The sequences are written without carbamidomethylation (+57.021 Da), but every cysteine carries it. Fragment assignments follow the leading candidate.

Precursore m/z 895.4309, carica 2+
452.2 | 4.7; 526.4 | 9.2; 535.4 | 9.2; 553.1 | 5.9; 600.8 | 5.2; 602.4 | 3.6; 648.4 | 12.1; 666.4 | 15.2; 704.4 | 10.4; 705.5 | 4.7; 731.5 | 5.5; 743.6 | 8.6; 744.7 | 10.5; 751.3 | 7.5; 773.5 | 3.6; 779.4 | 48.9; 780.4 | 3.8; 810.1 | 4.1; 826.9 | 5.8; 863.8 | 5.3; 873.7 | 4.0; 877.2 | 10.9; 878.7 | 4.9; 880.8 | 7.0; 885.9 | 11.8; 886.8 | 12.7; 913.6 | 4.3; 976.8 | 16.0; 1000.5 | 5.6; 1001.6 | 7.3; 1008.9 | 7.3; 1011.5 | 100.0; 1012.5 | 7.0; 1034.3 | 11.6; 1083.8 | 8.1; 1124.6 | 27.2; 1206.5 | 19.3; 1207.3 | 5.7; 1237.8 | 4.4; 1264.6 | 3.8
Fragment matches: none made
Sequence: no reliable match
Observed mass: 1788.847 Da

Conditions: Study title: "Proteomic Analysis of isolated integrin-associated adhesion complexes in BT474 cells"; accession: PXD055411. Sample origin: Homo sapiens. Experimental condition: strain: BT474; material: isolated integrin-associated adhesion complexes. For these measurements the instrument was LTQ FT. Fragment m/z values are accurate only to about 0.5.